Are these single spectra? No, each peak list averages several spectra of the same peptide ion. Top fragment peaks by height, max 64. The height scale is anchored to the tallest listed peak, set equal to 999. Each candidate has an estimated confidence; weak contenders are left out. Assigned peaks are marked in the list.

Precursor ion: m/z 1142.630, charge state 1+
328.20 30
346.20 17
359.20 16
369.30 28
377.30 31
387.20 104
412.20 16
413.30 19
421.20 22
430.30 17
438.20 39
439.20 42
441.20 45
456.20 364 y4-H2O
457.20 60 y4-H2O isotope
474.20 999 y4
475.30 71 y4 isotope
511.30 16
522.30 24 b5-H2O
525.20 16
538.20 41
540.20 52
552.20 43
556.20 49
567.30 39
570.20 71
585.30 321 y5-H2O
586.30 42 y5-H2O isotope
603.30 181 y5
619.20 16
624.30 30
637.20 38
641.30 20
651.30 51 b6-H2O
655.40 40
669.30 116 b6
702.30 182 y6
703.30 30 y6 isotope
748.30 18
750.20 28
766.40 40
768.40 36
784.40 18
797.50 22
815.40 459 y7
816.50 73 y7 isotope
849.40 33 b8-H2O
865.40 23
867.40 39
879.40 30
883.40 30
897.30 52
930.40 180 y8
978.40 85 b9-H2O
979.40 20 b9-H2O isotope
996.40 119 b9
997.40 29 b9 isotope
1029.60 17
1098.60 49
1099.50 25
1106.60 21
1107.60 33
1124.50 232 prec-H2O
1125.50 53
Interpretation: LVDIVEPTEK
Match confidence: firm
Mods: none
Formula: C51H87N11O18
Intensity explained: 72%
Backbone bonds with an ion: 6 of 9
Protein match: Small ribosomal subunit protein uS10 (rpsJ, P0A7R5)
Stretches of unproven order: L1-V2, P7-E9

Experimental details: The sample originates from Escherichia coli. Fragmentation by CID. The fragment scans are low resolution (about ±0.5 m/z).